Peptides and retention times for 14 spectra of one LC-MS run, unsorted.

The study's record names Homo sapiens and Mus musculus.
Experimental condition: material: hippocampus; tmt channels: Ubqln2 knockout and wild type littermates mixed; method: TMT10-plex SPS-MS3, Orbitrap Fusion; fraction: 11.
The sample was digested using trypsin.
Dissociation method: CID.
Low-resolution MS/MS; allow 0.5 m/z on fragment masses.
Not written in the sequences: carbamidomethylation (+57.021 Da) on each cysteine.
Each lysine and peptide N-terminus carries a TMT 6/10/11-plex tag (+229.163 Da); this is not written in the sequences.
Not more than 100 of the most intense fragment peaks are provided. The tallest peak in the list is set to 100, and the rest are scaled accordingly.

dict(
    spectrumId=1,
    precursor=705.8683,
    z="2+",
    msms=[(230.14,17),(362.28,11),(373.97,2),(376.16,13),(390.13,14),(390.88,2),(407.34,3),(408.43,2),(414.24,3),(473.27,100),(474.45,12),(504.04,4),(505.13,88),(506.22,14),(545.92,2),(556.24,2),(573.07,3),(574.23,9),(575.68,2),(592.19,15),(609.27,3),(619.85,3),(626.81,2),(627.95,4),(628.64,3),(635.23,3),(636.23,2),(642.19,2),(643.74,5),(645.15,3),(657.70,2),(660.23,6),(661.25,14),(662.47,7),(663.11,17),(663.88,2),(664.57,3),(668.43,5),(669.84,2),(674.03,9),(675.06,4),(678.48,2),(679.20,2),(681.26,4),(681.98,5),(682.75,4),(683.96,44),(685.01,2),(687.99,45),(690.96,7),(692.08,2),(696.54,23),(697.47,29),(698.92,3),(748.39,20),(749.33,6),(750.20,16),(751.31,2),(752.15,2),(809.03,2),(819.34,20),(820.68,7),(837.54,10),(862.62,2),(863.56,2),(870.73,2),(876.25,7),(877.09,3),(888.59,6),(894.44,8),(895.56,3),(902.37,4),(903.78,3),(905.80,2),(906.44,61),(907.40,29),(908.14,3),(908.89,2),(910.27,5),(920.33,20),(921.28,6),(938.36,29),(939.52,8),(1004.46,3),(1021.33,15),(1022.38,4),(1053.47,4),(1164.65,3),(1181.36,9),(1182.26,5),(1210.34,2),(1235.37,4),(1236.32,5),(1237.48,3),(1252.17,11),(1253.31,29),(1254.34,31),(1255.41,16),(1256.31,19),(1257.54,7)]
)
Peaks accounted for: 376.16 y1 +K, 473.27 y2 +P, 661.25 y4 +ST, 748.39 y5 +S, 906.44 y7 +SA, 1021.33 y8 +D, 390.13 b1 +C, 505.13 b2 +D, 592.19 b3 +S, 663.11 b4 +A, 750.20 b5 +S, 938.36 b7 +ST, 556.24 y3-H2O, 1004.46 y8-NH3, 645.15 b4-H2O, 920.33 b7-H2O, 635.23 a4, 574.23 y3 or b3-H2O, 819.34 y6 or b6-H2O, 474.45 y2 M+1, 506.22 b2 M+1, 749.33 y5 M+1, 751.31 b5 M+1, 907.40 y7 M+1, 921.28 b7-H2O M+1, 939.52 b7 M+1, 1022.38 y8 M+1
Proposed peptide: CDSASSTPK
Posterior probability: 99%
RT: 16.6 min

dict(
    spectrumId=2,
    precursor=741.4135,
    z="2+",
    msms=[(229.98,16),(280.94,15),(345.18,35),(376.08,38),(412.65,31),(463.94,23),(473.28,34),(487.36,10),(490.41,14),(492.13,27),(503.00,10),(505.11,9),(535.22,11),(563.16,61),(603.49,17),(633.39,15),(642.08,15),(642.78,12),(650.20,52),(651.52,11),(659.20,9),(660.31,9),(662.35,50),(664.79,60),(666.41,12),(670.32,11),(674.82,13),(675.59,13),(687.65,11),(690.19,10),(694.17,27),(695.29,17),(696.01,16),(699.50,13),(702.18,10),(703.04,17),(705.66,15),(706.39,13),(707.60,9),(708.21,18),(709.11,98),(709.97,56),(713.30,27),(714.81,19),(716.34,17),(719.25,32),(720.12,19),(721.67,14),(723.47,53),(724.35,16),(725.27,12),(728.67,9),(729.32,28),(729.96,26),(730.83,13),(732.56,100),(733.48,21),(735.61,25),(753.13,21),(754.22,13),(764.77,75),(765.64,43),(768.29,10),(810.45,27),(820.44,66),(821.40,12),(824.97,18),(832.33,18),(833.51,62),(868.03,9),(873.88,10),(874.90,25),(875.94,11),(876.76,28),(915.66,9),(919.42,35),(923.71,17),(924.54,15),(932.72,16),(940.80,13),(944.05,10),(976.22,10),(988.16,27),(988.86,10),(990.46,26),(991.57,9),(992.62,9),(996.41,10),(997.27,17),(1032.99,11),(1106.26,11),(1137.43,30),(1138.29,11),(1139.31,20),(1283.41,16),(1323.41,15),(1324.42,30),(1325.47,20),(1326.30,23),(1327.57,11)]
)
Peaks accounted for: 376.08 y1 +K, 650.20 y3 +CN, 820.44 y5 +GI, 919.42 y6 +V, 990.46 y7 +A, 1137.43 y8 +F, 345.18 b1 +D, 492.13 b2 +F, 563.16 b3 +A, 662.35 b4 +V, 719.25 b5 +G, 832.33 b6 +I, 535.22 a3, 732.56 prec-H2O(2+), 720.12 b5 M+1, 821.40 y5 M+1, 991.57 y7 M+1, 1138.29 y8 M+1
Proposed peptide: DFAVGICNK
Posterior probability: 99%
RT: 96.3 min

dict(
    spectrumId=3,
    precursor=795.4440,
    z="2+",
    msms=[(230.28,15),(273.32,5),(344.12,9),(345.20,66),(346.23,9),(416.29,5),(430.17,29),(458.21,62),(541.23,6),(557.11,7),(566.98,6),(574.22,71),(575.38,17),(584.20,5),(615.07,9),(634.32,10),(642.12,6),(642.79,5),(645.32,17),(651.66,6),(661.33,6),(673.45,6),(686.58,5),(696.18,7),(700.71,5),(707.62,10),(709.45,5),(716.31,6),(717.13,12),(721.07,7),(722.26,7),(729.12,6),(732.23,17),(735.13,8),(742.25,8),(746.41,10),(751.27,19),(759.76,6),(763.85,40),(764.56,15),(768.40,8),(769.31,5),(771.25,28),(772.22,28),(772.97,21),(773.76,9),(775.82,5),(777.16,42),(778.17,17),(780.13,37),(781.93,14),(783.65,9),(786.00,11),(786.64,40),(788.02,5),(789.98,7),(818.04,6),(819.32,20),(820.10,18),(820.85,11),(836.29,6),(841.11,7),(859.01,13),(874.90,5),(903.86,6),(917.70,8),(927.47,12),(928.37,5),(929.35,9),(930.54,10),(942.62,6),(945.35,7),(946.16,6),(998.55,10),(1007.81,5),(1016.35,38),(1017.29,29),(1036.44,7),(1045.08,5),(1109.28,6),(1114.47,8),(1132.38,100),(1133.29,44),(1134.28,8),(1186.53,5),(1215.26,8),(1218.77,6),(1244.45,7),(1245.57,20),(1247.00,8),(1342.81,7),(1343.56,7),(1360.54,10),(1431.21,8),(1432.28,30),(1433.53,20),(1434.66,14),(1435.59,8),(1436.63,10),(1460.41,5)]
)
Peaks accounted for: 574.22 y3 +PTK, 645.32 y4 +A, 732.23 y5 +S, 819.32 y6 +S, 1132.38 y9 +PSE, 1245.57 y10 +L, 345.20 b1 +D, 458.21 b2 +L, 642.12 b4 +PS, 771.25 b5 +E, 945.35 b7 +SS, 1016.35 b8 +A, 1114.47 y9-H2O, 430.17 a2, 1186.53 a10, 786.64 prec-H2O(2+), 575.38 y3 M+1, 946.16 b7 M+1, 1017.29 b8 M+1, 1133.29 y9 M+1
Proposed peptide: DLPSESSAPTK
Posterior probability: 99%
RT: 57.9 min

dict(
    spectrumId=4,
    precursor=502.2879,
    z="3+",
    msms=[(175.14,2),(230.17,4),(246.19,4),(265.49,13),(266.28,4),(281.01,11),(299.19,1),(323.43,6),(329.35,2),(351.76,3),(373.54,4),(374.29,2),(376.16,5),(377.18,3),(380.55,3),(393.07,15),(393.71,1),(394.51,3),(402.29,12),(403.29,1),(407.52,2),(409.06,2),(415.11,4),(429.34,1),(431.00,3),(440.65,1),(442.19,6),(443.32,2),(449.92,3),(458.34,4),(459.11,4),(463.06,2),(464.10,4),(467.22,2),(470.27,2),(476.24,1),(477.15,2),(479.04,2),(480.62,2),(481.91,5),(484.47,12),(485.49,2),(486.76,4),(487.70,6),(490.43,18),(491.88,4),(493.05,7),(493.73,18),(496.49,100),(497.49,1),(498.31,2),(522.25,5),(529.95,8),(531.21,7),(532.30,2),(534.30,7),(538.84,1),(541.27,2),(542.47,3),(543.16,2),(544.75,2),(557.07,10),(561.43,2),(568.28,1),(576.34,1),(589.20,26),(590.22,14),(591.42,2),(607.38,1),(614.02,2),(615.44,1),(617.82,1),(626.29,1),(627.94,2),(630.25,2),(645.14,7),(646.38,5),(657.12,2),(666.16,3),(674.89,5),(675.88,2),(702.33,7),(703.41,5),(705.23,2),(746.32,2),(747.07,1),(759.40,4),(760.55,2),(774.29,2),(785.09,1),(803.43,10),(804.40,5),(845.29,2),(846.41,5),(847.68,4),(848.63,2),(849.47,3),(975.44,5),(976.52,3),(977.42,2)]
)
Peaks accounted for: 393.07 y3 +FAR, 265.49 y4(2+) +H, 645.14 y5 +D, 746.32 y6 +T, 373.54 y6(2+), 803.43 y7 +G, 402.29 y7(2+), 442.19 b2 +VL, 702.33 b4 +FL, 759.40 b5 +G, 975.44 b7 +TD, 557.07 b8(2+) +H, 630.25 b9(2+) +F, 589.20 b3 or y10(2+), 496.49 prec-H2O(3+), 443.32 b2 M+1, 760.55 b5 M+1, 804.40 y7 M+1, 976.52 b7 M+1
Proposed peptide: VLFLGTDHFAR
Posterior probability: 99%
RT: 125.9 min

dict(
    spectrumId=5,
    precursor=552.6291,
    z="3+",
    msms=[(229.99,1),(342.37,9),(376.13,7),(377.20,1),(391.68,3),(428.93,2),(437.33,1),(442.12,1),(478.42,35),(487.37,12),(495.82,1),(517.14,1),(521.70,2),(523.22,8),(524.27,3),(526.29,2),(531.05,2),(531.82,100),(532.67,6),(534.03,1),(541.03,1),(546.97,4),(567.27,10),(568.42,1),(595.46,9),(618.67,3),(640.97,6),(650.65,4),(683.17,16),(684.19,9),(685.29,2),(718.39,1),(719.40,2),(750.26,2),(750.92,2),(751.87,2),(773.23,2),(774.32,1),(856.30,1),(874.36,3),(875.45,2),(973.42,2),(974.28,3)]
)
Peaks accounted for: 376.13 y1 +K, 523.22 y2 +F, 683.17 y3 +C, 342.37 y3(2+), 391.68 y4(2+) +V, 773.23 b5, 874.36 b6 +T, 973.42 b7 +V, 487.37 b7(2+), 567.27 b8(2+) +C, 478.42 b7-H2O(2+), 377.20 y1 M+1, 524.27 y2 M+1, 684.19 y3 M+1, 774.32 b5 M+1
Proposed peptide: EEGEVTVCFK
Posterior probability: 99%
RT: 92.1 min

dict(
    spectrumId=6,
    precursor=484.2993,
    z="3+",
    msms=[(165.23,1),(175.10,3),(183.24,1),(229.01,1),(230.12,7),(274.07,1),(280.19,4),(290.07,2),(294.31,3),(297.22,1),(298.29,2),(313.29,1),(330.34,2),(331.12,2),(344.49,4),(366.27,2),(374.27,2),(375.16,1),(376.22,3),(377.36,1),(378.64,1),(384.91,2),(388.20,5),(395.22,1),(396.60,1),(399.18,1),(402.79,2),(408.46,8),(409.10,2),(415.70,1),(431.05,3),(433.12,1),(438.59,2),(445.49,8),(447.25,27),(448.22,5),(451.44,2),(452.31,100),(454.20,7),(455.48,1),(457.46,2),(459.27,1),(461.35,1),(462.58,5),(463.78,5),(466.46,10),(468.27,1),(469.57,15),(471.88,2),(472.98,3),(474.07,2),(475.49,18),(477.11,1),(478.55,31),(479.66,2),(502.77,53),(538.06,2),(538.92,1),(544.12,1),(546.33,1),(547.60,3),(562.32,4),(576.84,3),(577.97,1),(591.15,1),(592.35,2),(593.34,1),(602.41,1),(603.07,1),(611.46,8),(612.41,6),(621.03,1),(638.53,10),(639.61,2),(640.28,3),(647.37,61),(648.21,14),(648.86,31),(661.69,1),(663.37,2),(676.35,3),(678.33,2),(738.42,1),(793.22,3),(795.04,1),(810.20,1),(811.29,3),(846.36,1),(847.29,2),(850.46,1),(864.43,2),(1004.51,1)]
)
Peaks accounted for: 376.22 y1 +K, 447.25 y2 +A, 562.32 y3 +D, 676.35 y4 +N, 294.31 b1(2+) +K, 445.49 b4(2+) +TSN, 502.77 b5(2+) +D, 478.55 prec-H2O(3+), 448.22 y2 M+1
Proposed peptide: KTSNDAK
Posterior probability: 99%
RT: 15.1 min

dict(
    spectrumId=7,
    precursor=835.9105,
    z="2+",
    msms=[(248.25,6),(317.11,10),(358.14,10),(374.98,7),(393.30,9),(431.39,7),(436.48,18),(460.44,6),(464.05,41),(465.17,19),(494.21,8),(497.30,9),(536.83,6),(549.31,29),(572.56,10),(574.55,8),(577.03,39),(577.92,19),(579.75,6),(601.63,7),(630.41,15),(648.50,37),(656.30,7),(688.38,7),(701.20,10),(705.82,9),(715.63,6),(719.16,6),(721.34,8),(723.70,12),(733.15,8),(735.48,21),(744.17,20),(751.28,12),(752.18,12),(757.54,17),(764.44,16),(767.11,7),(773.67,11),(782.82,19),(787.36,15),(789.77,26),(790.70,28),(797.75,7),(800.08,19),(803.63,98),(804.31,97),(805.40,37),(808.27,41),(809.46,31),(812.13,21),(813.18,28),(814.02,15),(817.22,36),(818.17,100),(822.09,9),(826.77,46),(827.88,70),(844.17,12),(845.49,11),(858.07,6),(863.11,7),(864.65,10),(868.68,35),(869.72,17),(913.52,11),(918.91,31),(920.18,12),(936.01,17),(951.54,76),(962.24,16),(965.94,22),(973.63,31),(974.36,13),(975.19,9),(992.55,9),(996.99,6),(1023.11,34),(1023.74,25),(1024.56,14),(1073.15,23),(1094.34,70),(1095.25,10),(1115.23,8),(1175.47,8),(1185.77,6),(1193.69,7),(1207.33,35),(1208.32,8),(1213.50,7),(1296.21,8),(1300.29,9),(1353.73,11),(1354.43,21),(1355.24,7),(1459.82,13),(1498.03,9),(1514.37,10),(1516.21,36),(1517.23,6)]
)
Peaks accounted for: 751.28 y7, 808.27 y8 +G, 936.01 y9 +Q, 1023.11 y10 +S, 1094.34 y11 +A, 1207.33 y12 +I, 1354.43 y13 +F, 317.11 b1 +S, 464.05 b2 +F, 577.03 b3 +I, 648.50 b4 +A, 735.48 b5 +S, 863.11 b6 +Q, 920.18 b7 +G, 374.98 y3-NH3, 733.15 y7-H2O, 630.41 b4-H2O, 845.49 b6-H2O, 1175.47 b10-NH3, 549.31 a3, 826.77 prec-H2O(2+), 577.92 b3 M+1, 1095.25 y11 M+1, 1208.32 y12 M+1, 1355.24 y13 M+1
Proposed peptide: SFIASQGTGNSCGR
Posterior probability: 99%
RT: 40.9 min

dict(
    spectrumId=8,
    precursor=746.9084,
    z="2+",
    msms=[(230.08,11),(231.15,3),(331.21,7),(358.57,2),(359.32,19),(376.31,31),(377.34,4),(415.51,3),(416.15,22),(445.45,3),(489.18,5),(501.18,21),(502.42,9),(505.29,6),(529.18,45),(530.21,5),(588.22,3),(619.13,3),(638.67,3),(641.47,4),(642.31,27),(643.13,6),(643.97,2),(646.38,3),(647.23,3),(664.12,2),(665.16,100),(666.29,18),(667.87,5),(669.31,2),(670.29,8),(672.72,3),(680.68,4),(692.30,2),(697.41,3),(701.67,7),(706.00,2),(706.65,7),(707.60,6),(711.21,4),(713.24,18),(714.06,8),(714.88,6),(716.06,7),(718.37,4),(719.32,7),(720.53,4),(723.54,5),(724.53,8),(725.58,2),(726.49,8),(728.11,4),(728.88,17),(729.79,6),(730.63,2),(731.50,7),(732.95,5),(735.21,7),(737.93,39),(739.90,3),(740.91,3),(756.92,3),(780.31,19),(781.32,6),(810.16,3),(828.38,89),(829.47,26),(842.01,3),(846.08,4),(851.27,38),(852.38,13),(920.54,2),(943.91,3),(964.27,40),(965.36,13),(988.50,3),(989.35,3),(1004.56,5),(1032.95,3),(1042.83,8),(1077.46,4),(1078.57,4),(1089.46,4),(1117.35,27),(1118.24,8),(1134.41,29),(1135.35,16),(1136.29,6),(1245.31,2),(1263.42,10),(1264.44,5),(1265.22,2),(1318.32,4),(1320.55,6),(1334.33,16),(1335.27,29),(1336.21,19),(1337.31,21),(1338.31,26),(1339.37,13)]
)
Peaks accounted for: 376.31 y1 +K, 505.29 y2 +E, 665.16 y3 +C, 780.31 y4 +D, 851.27 y5 +A, 964.27 y6 +L, 1077.46 y7 +I, 1134.41 y8 +G, 416.15 b2 +EG, 529.18 b3 +I, 642.31 b4 +L, 713.24 b5 +A, 828.38 b6 +D, 988.50 b7 +C, 1117.35 b8 +E, 647.23 y3-H2O, 331.21 a1, 501.18 a3, 359.32 b1 or y1-NH3, 737.93 prec-H2O(2+), 377.34 y1 M+1, 530.21 b3 M+1, 643.13 b4 M+1, 666.29 y3 M+1, 714.06 b5 M+1, 781.32 y4 M+1, 829.47 b6 M+1, 852.38 y5 M+1, 965.36 y6 M+1, 1118.24 b8 M+1, 1135.35 y8 M+1
Proposed peptide: EGILADCEK
Posterior probability: 99%
RT: 71.5 min

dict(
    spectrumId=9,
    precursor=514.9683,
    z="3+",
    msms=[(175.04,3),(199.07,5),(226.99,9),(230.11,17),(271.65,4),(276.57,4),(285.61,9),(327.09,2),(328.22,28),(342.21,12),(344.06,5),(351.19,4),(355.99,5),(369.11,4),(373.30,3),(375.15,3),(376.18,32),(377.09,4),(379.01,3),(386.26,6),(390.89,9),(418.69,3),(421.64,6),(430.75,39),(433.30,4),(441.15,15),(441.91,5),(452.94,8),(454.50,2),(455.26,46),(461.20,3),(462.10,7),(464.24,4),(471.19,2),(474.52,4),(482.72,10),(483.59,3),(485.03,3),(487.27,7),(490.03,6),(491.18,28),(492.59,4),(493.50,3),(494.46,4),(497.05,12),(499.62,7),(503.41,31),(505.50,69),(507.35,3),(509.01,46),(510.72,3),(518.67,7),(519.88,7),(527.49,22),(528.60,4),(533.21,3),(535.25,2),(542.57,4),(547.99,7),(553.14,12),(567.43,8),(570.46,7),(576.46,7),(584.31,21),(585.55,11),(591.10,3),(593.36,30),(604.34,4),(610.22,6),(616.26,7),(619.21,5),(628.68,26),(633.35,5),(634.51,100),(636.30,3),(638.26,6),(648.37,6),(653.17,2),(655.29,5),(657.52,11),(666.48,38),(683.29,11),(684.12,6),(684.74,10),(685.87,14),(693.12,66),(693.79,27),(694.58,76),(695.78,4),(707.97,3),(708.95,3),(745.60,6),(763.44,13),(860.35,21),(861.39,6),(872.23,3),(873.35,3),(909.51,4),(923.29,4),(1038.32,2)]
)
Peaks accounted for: 376.18 y1 +K, 505.50 y2 +E, 634.51 y3 +E, 763.44 y4 +E, 860.35 y5 +P, 430.75 y5(2+), 386.26 b1 +R, 285.61 b3(2+) +PS, 683.29 b4 +L, 342.21 b4(2+), 390.89 b5(2+) +P, 909.51 b6 +E, 584.31 b8(2+) +EE, 455.26 b6(2+) or a2, 509.01 prec-H2O(3+), 377.09 y1 M+1, 684.12 b4 M+1, 861.39 y5 M+1
Proposed peptide: RPSLPEEEK
Posterior probability: 99%
RT: 48.5 min

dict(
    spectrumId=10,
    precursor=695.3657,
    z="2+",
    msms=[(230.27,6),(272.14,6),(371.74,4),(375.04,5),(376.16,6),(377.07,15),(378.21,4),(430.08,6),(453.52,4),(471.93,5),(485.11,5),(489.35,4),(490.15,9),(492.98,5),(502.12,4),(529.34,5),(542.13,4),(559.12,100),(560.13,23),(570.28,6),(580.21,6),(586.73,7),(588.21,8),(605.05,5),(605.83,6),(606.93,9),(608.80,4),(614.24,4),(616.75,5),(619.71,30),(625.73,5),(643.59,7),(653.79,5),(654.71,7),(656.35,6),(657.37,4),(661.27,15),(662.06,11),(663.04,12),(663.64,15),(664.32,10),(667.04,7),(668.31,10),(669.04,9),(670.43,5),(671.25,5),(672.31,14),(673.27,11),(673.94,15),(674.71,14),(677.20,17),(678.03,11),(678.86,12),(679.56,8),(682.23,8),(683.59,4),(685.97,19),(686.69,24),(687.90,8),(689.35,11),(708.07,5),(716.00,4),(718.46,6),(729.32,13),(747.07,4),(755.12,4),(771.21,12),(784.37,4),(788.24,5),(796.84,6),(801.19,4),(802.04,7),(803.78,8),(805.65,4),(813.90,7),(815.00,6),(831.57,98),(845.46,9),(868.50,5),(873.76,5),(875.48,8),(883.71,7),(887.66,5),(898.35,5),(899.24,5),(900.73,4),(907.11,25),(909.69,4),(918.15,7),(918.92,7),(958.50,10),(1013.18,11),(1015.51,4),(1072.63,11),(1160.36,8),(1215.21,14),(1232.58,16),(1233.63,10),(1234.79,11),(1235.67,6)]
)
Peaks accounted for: 375.04 y3 +AER, 559.12 y5 +SP, 673.94 y6 +D, 771.21 y7 +P, 1013.18 y9 +IE, 377.07 b1 +F, 490.15 b2 +I, 831.57 b5 +EPD, 1015.51 b7 +SP, 542.13 y5-NH3, 378.21 b1 M+1, 560.13 y5 M+1
Proposed peptide: FIEPDSPAER
Posterior probability: 99%
RT: 68.1 min

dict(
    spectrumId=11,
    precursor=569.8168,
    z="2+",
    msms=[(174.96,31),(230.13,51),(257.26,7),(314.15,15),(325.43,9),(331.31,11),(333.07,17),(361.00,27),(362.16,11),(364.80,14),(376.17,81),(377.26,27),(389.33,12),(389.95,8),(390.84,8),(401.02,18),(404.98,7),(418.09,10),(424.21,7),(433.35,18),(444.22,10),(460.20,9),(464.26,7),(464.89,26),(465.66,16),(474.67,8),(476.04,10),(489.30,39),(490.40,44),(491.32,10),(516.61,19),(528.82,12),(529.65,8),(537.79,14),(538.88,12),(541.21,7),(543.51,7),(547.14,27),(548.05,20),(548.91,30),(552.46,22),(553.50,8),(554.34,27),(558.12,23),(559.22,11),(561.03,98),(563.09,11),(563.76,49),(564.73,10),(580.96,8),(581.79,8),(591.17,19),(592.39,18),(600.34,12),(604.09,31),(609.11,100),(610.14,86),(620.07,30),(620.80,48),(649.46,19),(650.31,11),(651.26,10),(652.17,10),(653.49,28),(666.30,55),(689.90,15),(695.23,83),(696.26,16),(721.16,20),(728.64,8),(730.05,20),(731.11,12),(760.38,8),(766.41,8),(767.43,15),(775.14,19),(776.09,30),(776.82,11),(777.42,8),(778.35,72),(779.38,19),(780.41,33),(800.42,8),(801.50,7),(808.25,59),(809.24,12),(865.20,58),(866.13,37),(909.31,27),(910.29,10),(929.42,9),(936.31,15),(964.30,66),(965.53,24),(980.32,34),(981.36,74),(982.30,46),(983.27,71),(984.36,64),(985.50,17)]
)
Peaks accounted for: 174.96 y1 +R, 444.22 y4 +IGV, 558.12 y5 +N, 721.16 y6 +Y, 778.35 y7 +G, 361.00 b1 +M, 418.09 b2 +G, 580.96 b3 +Y, 695.23 b4 +N, 808.25 b5 +I, 865.20 b6 +G, 964.30 b7 +V, 541.21 y5-NH3, 563.09 b3-H2O, 333.07 a1, 389.95 a2 or y7(2+), 561.03 prec-H2O(2+), 559.22 y5 M+1, 696.26 b4 M+1, 779.38 y7 M+1, 809.24 b5 M+1, 866.13 b6 M+1
Proposed peptide: MGYNIGVR
Posterior probability: 99%
RT: 66.4 min

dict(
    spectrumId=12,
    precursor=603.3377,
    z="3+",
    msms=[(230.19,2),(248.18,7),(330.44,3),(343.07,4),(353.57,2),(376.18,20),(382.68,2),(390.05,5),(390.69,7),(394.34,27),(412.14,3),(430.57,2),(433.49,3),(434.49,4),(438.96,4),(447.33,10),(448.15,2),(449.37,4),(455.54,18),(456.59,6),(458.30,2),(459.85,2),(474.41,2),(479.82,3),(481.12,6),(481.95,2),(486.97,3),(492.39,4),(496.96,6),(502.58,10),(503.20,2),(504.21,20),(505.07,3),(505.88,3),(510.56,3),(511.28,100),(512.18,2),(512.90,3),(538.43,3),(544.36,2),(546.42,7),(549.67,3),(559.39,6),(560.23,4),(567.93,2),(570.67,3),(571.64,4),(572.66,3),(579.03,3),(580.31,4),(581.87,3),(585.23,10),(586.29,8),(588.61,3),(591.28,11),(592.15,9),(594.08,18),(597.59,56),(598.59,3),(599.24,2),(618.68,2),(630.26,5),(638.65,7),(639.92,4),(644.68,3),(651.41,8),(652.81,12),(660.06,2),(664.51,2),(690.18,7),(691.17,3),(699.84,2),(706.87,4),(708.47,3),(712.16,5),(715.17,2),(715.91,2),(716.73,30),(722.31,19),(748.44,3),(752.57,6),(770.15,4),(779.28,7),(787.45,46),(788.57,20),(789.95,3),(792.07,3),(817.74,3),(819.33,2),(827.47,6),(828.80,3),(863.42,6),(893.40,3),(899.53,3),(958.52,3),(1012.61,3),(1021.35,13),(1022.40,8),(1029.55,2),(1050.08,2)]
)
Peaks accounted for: 376.18 y1 +K, 504.21 y2 +Q, 787.45 y4 +PW, 394.34 y4(2+), 1029.55 y6 +NQ, 481.12 b2 +NH, 651.41 b4 +GL, 779.28 b5 +Q, 893.40 b6 +N, 447.33 b6(2+), 1021.35 b7 +Q, 511.28 b7(2+), 652.81 b9(2+) +PW, 716.73 b10(2+) +Q, 502.58 b7-H2O(2+) or b7-NH3(2+), 597.59 prec-H2O(3+), 481.95 b2 M+1, 505.07 y2 M+1, 788.57 y4 M+1, 1022.40 b7 M+1
Proposed peptide: NHGLQNQPWQK
Posterior probability: 99%
RT: 55.3 min

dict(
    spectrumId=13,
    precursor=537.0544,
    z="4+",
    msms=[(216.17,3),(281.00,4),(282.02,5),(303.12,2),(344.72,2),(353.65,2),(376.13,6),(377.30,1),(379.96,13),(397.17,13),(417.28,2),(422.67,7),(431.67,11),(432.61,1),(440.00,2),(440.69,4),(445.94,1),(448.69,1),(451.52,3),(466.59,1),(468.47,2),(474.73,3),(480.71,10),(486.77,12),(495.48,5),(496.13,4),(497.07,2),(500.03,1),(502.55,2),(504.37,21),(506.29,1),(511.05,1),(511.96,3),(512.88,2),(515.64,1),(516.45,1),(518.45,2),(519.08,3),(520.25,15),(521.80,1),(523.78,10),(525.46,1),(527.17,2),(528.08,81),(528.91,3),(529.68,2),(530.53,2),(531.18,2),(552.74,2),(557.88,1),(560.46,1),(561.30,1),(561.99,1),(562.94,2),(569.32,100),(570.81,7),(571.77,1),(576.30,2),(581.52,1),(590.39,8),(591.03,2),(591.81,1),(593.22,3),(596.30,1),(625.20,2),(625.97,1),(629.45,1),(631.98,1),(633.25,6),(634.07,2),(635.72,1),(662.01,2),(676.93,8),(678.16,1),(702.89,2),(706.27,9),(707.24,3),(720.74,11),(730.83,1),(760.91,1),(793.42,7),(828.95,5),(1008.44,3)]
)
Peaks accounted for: 376.13 y1 +K, 569.32 y8(2+), 379.96 y8(3+), 633.25 y9(2+) +Q, 676.93 y10(2+) +S, 720.74 y11(2+) +S, 480.71 y11(3+), 593.22 b3 +IYS, 706.27 b4 +L, 793.42 b5 +S, 397.17 b5(2+), 1008.44 b7 +SQ, 828.95 b13(2+), 528.08 y3-H2O, 377.30 y1 M+1, 528.91 y3-H2O M+1, 707.24 b4 M+1
Proposed peptide: IYSLSSQPIDHEGIK
Posterior probability: 99%
RT: 114.5 min

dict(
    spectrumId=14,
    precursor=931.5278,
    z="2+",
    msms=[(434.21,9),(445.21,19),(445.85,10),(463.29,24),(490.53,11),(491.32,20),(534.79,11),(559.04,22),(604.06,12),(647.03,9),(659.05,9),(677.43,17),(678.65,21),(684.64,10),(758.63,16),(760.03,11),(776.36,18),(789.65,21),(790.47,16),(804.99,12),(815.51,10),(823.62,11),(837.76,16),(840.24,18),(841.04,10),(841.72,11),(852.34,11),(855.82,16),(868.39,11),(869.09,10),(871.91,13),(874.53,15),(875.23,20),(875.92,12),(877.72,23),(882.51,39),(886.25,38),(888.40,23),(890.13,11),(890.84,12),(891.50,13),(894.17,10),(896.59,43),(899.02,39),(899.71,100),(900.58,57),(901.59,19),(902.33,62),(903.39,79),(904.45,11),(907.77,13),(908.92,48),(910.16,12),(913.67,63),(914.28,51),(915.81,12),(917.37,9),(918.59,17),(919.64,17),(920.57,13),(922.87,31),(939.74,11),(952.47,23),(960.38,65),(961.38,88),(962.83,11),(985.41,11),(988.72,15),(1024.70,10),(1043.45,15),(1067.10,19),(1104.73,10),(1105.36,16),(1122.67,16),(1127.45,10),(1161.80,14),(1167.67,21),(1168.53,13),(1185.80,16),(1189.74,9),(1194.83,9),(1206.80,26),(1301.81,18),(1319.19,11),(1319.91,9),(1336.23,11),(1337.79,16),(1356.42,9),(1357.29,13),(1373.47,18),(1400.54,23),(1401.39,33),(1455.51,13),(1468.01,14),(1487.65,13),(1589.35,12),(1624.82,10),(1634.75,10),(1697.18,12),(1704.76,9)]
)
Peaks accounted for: 463.29 y2 +SK, 677.43 y4 +TL, 776.36 y5 +V, 960.38 y7 +PS, 604.06 b3 +MEN, 902.33 b6 +ANI, 445.21 y2-H2O, 922.87 prec-H2O(2+)
Proposed peptide: MENANIPSVTLSK
Posterior probability: 95%
RT: 122.8 min